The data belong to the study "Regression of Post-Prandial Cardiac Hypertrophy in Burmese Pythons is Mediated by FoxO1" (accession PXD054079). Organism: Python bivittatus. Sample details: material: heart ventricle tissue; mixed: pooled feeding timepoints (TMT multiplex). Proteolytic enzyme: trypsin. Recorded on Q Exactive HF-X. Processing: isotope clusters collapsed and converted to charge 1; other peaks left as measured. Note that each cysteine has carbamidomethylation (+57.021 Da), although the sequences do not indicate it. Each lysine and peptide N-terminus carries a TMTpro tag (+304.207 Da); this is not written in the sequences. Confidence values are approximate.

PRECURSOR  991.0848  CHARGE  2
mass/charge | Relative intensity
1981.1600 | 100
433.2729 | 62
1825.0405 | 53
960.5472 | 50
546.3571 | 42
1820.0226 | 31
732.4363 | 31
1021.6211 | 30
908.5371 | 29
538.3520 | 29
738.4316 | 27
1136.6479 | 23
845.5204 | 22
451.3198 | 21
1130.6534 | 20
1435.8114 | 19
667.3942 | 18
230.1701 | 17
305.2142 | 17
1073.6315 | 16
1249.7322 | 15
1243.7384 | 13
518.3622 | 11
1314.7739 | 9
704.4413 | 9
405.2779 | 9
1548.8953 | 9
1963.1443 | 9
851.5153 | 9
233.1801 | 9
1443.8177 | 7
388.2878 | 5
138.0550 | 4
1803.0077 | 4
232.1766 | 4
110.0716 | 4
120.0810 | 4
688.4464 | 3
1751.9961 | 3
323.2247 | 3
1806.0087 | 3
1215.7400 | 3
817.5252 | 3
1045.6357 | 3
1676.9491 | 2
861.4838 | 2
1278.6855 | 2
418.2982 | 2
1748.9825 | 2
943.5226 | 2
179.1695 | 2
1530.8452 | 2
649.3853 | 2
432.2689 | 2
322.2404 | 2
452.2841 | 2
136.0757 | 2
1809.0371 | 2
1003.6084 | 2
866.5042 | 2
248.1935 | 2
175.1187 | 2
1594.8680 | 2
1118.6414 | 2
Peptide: QIWLDLGLAESK (confidence 99%)
Calculated mass: 1980.1541 Da
Error: +0.5 ppm
Intensity explained: 78%
Cleavages seen: 11 of 11
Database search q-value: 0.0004
Species: Python bivittatus
Residues the ladder does not order: none
Ions assigned: 1981.1600: prec, 433.2729: b1, 960.5472: b5, 546.3571: b2, 732.4363: b3, 1021.6211: y7, 908.5371: y6, 538.3520: y2, 738.4316: y4, 1136.6479: y8, 845.5204: b4, 451.3198: y1, 1130.6534: b7, 1435.8114: y10, 667.3942: y3, 305.2142: intact tag, 1073.6315: b6, 1249.7322: y9, 1243.7384: b8, 518.3622: a2, 1314.7739: b9, 704.4413: a3, 405.2779: a1, 1548.8953: y11, 851.5153: y5, 1443.8177: b10, 1215.7400: a8, 817.5252: a4, 1045.6357: a6, 943.5226: b5-NH3, 1530.8452: b11, 649.3853: y3-H2O, 1003.6084: y7-H2O, 1118.6414: y8-H2O